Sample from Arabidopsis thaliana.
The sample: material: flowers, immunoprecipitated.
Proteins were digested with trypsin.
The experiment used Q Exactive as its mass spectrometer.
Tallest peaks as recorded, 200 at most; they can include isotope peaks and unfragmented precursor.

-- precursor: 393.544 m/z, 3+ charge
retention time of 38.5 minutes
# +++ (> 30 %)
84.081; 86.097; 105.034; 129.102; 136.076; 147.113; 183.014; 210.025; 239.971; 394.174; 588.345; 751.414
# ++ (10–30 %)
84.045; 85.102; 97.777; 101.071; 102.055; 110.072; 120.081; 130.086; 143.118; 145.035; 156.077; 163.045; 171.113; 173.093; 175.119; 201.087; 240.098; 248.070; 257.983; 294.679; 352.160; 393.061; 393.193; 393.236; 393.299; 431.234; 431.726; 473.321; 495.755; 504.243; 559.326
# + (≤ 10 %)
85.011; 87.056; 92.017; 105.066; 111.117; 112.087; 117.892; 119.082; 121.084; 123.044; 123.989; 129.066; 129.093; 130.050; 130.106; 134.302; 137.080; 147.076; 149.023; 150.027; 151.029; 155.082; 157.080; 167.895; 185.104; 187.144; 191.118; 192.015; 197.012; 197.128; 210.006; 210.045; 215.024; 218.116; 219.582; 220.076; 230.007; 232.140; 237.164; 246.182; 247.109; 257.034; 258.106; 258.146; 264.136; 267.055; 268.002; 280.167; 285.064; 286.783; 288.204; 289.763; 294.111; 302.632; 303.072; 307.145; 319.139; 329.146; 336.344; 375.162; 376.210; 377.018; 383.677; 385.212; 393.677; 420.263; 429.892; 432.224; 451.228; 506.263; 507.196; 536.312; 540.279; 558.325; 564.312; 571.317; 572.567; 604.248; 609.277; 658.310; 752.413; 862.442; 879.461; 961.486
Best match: VAEQYN(+0.98)GKLR
ID confidence: 99%
Formula: C51H83N15O17 | Bond coverage: 7 of 9 | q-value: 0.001 | Observed mass: 1177.610 Da | Order taken from the database: E3-Q4, G7-K8
Annotation: 84.05 (imm(E-H2O)), 84.08 (imm(K-NH3)), 86.10 (imm(L/I)), 101.07 (imm(Q)), 102.06 (imm(E)), 112.09 (imm(R-NH3)), 136.08 (imm(Y)), 137.08 (imm(Y) iso1), 143.12 (a2), 171.11 (b2), 175.12 (y1), 237.16 (y4++), 288.20 (y2), 294.68 (y5++), 329.15 (AEQ internal), 376.21 (y6++), 431.73 (y7-NH3++), 432.22 (y7-NH3++ iso1), 473.32 (y4), 495.76 (y8-H2O++), 540.28 (y9++), 571.32 (y5-NH3), 588.35 (y5), 751.41 (y6), 752.41 (y6 iso1), 862.44 (y7-NH3)